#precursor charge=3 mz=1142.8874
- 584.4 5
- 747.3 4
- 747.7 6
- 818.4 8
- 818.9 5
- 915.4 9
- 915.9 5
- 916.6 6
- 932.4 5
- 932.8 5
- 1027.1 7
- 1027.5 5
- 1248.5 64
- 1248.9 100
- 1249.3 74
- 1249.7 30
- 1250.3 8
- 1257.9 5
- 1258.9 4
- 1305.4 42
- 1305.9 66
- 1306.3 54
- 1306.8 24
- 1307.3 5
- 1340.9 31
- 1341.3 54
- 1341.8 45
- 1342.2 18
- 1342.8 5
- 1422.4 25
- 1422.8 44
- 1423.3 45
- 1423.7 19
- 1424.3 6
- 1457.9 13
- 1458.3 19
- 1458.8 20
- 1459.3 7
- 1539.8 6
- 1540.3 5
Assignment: GYEYAYANPDDAAQILVDEAPDANLKPEFVK
Match probability: 60%
Also possible: something unlisted (40%)
Observed mass: 3425.640 Da
Fragment matches: b5 = 584.4; b7 = 818.4; b8-NH3 = 915.4; b8 = 932.4; y9-H2O = 1027.5; y23^2 = 1248.5; y24^2 = 1305.4; y25^2 or b25^2 = 1340.9; y26^2 = 1422.4; y13 or y27^2 = 1457.9

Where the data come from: The study's record names Bifidobacterium longum subsp. infantis and Bifidobacterium longum subsp. infantis ATCC 15697 = JCM 1222 = DSM 20088. Conditions of this sample: strain: ATCC 15697 (UMA 272); material: cells; medium: modified MRS with L-cysteine 0.03% only; time: mid-exponential phase. The sample was digested using trypsin. Which instrument? Orbitrap Fusion. Fragments were measured at unit resolution, so match them within 0.5 m/z.